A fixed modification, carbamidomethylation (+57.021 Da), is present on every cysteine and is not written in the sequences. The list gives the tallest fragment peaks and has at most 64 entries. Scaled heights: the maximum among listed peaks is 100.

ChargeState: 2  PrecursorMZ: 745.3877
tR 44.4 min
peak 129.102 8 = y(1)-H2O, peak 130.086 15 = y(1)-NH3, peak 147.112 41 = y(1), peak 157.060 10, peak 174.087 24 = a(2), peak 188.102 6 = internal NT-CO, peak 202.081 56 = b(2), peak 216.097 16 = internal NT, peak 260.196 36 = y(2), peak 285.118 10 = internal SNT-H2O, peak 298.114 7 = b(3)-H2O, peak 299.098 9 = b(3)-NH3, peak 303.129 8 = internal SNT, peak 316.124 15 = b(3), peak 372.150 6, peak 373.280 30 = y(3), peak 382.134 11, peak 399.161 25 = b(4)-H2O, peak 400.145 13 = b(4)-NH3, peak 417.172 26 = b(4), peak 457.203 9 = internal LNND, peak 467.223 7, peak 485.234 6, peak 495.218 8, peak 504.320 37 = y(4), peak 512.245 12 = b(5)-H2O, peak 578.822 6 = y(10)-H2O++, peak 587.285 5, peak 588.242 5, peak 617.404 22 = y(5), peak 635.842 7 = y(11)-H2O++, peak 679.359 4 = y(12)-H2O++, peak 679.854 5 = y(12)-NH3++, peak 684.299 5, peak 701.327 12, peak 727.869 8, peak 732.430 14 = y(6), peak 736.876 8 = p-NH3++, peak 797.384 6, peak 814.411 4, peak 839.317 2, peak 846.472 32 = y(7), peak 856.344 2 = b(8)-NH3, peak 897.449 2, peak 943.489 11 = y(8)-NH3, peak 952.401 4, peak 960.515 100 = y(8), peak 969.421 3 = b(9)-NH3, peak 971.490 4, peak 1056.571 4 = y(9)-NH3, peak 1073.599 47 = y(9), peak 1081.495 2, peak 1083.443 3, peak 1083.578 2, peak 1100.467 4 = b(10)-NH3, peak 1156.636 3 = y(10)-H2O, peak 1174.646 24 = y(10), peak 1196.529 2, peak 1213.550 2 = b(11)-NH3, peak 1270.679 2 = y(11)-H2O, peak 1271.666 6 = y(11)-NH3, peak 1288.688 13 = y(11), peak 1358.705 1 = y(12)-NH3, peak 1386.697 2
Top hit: NSNTLNNDIMLIK - high, 99%
Modified residues: none
Molecular formula: C62H108N18O22S
Theoretical neutral mass: 1488.7606 Da
Bond coverage: 11 of 12
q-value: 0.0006
Species: Bos taurus
Neutral mass: 1488.761 Da
Specificity: one end was not made by the enzyme
Order not fixed by the main ion series: N1-S2

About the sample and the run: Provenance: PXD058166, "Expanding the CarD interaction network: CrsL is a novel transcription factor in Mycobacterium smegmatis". Species sampled: Mycolicibacterium smegmatis. Digestion enzyme: trypsin. Acquisition details: instrument Orbitrap Fusion Lumos, fragmentation HCD.